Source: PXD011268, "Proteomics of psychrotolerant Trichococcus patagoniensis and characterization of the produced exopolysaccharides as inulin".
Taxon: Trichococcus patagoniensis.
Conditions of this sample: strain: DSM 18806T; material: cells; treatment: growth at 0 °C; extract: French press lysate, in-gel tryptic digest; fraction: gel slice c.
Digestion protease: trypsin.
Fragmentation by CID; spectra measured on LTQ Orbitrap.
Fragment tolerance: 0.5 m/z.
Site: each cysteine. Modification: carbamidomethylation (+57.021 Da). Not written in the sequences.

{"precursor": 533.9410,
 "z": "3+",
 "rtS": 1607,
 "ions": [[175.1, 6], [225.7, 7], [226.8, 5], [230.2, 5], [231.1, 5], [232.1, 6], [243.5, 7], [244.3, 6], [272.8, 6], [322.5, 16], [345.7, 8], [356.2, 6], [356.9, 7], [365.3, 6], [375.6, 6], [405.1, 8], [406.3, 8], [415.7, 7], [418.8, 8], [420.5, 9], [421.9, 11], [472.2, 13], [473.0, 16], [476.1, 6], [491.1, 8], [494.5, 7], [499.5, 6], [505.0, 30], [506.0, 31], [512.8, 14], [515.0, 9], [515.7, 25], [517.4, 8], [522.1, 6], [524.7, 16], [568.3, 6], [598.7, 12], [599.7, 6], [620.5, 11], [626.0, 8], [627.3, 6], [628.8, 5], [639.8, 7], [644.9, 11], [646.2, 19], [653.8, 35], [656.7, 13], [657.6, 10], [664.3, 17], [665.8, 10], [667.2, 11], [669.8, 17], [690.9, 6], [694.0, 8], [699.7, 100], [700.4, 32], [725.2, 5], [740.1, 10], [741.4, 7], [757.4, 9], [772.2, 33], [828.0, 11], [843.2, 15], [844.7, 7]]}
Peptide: SNAEKAGVADYVTFK (99%)
Modified residues: none; Molecular formula: C71H110N18O24; Precursor error: +4.5 ppm; Backbone bonds with an ion: 6 of 14; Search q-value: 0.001; Measured neutral mass: 1598.801 Da
Interpreted peaks: 699.7 -> y13^2+, 653.8 -> b13^2+, 772.2 -> y6, 505.0 -> y14^3+, 664.3 -> y12^2+, 843.2 -> y7, 472.2 -> b10^2+ or y8^2+, 421.9 -> y7^2+, 476.1 -> y4-H2O